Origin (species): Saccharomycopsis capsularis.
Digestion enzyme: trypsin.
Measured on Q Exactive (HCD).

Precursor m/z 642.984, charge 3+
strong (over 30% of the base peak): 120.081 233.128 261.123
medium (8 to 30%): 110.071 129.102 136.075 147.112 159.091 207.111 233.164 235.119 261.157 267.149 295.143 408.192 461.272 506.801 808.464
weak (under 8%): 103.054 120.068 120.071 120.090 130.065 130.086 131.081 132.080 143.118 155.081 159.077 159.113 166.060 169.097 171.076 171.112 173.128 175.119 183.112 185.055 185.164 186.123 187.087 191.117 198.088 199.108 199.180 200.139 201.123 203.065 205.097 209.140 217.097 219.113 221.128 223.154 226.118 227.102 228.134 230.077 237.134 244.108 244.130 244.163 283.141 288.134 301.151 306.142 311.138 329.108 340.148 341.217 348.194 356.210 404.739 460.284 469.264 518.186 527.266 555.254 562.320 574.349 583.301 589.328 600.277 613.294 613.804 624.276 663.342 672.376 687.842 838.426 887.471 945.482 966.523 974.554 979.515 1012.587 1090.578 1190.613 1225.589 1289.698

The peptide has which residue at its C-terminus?
Lysine (K).

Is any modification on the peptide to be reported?
No, none.

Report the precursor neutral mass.
1925.930 Da; that is (m/z − 1.00728) times 3.

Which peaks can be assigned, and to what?
147.112 = y1 +K, 261.157 = y2 +N, 131.081 = y2^2, 348.194 = y3 +S, 461.272 = y4 +L, 574.349 = y5 +I, 356.210 = y6^2 +H, 808.464 = y7 +P, 404.739 = y7^2, 966.523 = y9 +SA, 261.123 = b2 +PY, 408.192 = b3 +F, 555.254 = b4 +F, 129.102 = y1-H2O, 130.086 = y1-NH3, 244.130 = y2-NH3, 233.128 = a2, 527.266 = a4, 159.077 = internal-SA, 169.097 = internal-AP, 173.128 = internal-LS-CO, 183.112 = internal-LS-H2O, 185.055 = internal-SD-H2O, 201.123 = internal-LS, 203.065 = internal-SD, 205.097 = internal-FG, 235.119 = internal-PH, 267.149 = internal-FF-CO, 283.141 = internal-YF-CO, 295.143 = internal-FF, 311.138 = internal-YF, 110.071 = immonium H, 120.081 = immonium F, 136.075 = immonium Y

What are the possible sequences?
PYFFFGSDSAPHILSNK [confident, 99%]

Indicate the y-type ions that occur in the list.
y1, y2, y3, y4, y5, y6, y7 and y9.

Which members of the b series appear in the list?
b2, b3 and b4.

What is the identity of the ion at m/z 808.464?
m/z 808.464: y7, the last 7 residues (PHILSNK), charge 1+.